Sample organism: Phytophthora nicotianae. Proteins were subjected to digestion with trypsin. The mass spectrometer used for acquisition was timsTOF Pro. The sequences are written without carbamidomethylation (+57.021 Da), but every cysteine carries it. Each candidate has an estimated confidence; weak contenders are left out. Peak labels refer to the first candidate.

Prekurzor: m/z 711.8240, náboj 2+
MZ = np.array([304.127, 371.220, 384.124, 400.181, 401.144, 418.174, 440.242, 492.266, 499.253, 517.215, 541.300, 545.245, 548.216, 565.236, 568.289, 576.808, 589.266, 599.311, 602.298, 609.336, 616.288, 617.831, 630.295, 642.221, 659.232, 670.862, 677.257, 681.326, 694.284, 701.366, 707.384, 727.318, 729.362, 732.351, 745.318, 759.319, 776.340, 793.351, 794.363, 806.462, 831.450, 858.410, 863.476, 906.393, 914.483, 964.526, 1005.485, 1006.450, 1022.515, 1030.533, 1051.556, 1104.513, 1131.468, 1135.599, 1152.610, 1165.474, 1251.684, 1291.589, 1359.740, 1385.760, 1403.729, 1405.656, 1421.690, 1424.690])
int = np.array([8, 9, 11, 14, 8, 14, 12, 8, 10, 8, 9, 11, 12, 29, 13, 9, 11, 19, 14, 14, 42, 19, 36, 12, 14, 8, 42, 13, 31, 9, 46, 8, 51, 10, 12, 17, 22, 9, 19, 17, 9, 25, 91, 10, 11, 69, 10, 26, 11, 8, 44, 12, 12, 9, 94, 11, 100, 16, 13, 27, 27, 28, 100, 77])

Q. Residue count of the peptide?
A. 13 residues in total.

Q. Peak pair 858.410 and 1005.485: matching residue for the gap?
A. They sit 147.075 apart, and that matches phenylalanine (F) (residue mass 147.068).

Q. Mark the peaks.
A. 304.127 is y3, 401.144 is y4-NH3, 418.174 is y4, 499.253 is b5, 548.216 is y5-NH3, 565.236 is y5, 602.298 is a6, 630.295 is b6, 677.257 is y6-NH3, 694.284 is y6, 701.366 is a7, 729.362 is b7, 793.351 is y7, 858.410 is b8, 906.393 is y8-H2O, 1005.485 is b9

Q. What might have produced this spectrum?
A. IQAGEMVEFNNGN (99%)

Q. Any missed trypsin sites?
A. No missed cleavages.

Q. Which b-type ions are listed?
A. b5, b6, b7, b8 and b9.

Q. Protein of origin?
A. ATP synthase subunit alpha (atp1, A0A222AK68), residues 44 to 56.

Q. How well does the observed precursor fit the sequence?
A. Calculated m/z 711.8195 implies an error of +6.3 ppm.